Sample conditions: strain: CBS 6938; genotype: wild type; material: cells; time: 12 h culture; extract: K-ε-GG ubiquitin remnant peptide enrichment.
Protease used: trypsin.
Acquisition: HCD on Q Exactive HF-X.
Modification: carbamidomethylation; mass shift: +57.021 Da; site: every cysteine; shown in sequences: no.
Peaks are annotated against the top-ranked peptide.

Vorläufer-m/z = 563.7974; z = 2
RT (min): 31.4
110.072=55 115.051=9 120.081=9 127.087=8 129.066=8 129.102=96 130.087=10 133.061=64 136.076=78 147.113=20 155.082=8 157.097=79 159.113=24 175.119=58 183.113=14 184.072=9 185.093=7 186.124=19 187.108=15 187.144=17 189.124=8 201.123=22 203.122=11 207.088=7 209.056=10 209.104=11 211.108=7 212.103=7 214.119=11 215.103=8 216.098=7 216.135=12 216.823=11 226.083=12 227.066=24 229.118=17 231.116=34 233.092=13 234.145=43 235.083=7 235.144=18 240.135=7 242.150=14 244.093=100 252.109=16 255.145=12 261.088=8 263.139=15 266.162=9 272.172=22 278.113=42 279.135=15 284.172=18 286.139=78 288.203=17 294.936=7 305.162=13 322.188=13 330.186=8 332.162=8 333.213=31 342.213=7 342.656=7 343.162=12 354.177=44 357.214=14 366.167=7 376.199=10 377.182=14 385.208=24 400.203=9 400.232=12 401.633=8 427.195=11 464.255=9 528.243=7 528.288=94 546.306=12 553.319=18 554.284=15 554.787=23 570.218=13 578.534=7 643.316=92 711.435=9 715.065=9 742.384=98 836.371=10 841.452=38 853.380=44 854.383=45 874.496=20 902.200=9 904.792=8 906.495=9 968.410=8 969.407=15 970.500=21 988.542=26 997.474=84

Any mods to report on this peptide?
No reportable modification.

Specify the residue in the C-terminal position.
R = arginine.

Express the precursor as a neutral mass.
Computed: 1125.580 Da. Method: (m/z − 1.00728) × 2.

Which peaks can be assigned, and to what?
- y1, 175.119
- y2, 272.172
- y3, 400.232
- y5, 528.288
- y6, 643.316
- y7, 742.384
- y8, 841.452
- y9, 970.500
- b2, 157.097
- b3, 286.139
- b4, 385.208
- y2-NH3, 255.145
- a2, 129.102
- a4, 357.214
- p-H2O(2+), 554.787
- internal DGA, 244.093
- internal VDGA, 343.162
- internal GAQP, 354.177

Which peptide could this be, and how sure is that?
GVEVVDGAQPR
Match probability: 0.99
Could also be: none in contention